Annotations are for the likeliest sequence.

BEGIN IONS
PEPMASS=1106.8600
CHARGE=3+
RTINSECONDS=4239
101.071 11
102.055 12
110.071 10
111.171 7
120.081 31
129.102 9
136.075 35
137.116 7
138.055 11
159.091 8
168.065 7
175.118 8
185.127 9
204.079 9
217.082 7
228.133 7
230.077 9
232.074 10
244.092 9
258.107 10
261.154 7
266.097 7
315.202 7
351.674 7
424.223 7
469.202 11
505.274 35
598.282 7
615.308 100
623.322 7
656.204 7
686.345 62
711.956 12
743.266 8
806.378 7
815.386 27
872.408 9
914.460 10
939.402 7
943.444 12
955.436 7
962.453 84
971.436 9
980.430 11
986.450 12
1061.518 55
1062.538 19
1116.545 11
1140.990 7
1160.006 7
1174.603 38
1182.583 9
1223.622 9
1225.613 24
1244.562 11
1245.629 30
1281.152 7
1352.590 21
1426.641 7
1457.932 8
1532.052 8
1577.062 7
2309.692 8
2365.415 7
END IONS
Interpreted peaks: 101.071 is imm Q, 102.055 is imm E, 120.081 is imm F, 129.102 is y1-H2O, 185.127 is int(LA), 204.079 is a2, 217.082 is int(DT), 232.074 is b2, 244.092 is int(NE), 258.107 is int(QE), 469.202 is int(PNQE), 598.282 is y5-NH3, 615.308 is y5, 623.322 is y11++, 686.345 is y6, 743.266 is b7-NH3, 815.386 is y7, 872.408 is y16-NH3++, 962.453 is y8, 1061.518 is y9, 1116.545 is y20++, 1174.603 is y10, 1223.622 is y22++, 1225.613 is b11-H2O, 1245.629 is y11, 1426.641 is b13-NH3
Sequences that fit: {"C[Carbamidomethyl]AGNEDIITLRAEDN[Deamidated]ADTLALVFEAPNQEK": "leaning, 75%", "C[Carbamidomethyl]AGN[Deamidated]EDIITLRAEDNADTLALVFEAPNQEK": "doubtful, 5%", "C[Carbamidomethyl]AGNEDIITLRAEDNADTLALVFEAPNQEK with an M+1 precursor": "doubtful, 5%"}

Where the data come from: In terms of species, the sample is from Homo sapiens. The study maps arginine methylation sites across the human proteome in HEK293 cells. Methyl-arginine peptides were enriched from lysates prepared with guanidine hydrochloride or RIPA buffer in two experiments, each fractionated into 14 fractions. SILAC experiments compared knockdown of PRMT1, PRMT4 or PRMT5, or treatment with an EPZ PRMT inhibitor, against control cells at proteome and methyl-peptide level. Experimental condition: strain: HEK293; material: cells; extract: total proteome; method: SILAC labelling; fraction: 05. Digestion protease: trypsin. The experiment used HCD for fragmentation.